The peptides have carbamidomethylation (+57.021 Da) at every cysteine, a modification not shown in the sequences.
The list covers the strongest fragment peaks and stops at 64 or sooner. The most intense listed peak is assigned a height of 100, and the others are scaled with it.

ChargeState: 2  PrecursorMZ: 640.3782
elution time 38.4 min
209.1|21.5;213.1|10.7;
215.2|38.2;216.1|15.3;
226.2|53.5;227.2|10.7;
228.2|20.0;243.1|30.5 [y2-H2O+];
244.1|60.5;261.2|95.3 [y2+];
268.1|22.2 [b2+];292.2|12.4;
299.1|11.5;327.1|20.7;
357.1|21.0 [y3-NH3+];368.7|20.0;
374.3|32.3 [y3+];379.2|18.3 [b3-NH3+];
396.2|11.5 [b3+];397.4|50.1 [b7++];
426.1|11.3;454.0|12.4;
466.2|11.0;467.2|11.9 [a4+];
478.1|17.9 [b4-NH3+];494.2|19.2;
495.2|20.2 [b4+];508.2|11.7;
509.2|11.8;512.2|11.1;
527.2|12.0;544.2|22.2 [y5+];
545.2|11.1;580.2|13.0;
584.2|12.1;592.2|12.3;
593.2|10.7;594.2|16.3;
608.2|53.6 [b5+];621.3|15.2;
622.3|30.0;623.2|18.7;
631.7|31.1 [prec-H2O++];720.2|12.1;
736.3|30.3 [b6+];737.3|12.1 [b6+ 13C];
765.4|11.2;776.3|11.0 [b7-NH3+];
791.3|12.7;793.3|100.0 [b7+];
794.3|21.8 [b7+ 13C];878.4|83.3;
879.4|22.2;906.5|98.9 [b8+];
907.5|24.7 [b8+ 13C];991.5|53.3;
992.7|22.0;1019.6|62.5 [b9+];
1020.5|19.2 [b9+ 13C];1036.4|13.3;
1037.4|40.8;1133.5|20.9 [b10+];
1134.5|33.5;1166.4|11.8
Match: (pyro)-QRQVIQGIINK [0.99]
Chemical formula: C56H98N18O16 | Precursor error: +0.8 ppm | Intensity explained: 50% | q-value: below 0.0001 | Neutral mass: 1278.742 Da | Residues whose order the peaks leave open: Q1-R2

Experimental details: The sample derives from Bacillus subtilis subsp. subtilis NCIB 3610 = ATCC 6051 = DSM 10. Cleaved with trypsin. Fragmentation | HCD. Fragments were measured at unit resolution, so match them within 0.5 m/z.